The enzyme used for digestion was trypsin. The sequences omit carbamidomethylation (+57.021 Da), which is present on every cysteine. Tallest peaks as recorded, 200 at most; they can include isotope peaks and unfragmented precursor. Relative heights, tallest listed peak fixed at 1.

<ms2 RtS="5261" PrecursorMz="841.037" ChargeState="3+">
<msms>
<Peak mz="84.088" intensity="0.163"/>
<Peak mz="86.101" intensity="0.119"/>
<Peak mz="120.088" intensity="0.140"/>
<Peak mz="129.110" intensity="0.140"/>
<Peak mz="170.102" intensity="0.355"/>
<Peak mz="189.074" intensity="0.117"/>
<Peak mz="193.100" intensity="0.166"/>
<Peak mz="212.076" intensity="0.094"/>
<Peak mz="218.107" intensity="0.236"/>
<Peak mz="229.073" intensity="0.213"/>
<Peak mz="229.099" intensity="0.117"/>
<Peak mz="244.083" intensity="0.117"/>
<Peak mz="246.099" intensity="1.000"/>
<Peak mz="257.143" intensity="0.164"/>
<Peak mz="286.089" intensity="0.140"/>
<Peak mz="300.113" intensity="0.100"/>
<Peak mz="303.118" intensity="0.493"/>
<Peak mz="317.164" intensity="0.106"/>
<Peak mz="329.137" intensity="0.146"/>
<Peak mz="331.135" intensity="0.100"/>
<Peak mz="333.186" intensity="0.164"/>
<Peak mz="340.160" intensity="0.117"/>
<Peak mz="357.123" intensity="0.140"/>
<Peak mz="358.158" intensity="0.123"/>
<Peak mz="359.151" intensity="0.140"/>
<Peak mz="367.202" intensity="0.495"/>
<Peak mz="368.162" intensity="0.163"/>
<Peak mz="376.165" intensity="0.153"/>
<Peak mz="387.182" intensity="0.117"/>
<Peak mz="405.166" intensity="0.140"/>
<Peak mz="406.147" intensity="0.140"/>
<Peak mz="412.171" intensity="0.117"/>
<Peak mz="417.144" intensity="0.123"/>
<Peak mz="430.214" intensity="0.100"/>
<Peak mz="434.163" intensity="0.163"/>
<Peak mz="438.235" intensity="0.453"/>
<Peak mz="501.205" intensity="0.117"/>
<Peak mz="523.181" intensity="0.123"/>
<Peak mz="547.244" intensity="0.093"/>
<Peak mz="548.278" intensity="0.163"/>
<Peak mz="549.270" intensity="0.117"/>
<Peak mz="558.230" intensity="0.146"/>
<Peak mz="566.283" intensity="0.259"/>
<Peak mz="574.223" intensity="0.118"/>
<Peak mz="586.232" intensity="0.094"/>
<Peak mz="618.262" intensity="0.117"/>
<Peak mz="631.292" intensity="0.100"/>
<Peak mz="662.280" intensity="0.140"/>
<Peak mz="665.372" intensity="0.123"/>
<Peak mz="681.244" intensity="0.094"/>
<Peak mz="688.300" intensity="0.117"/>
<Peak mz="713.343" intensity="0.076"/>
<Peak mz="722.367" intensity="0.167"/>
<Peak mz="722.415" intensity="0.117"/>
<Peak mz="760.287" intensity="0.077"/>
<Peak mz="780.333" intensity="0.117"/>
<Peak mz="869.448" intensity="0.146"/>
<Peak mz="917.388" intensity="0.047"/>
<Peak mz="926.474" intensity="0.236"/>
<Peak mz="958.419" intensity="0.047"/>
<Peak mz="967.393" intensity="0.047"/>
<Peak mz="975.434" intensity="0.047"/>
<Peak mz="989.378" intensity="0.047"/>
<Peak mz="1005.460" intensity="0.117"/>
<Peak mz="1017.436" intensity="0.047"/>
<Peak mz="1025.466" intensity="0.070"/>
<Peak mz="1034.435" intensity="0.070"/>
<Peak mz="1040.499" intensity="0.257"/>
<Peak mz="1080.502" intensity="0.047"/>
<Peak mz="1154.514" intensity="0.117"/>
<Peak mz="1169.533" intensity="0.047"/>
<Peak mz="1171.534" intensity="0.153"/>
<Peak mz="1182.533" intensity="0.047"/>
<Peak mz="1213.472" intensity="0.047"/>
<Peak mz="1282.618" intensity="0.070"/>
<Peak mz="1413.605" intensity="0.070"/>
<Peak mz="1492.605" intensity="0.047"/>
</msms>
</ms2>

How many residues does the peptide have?
Residue count: 25.

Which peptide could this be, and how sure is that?
NMGMIASSTTNNGAMNGFGVQAGYK, 0.99

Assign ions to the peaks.
mz,ion
367.20,y3 +GYK
438.24,y4 +A
566.28,y5 +Q
665.37,y6 +V
333.19,y6^2
722.37,y7 +G
869.45,y8 +F
926.47,y9 +G
1040.50,y10 +N
1171.53,y11 +M
1413.61,y14 +NGA
246.10,b2 +NM
303.12,b3 +G
434.16,b4 +M
547.24,b5 +I
618.26,b6 +A
549.27,y5-NH3
1154.51,y11-NH3
1282.62,y13-NH3
229.07,b2-NH3
286.09,b3-NH3
688.30,b7-NH3
189.07,internal-MG
376.17,internal-NGFG

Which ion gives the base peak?
The ion at m/z 246.099 is b2, corresponding to the first 2 residues (NM), charge 1+.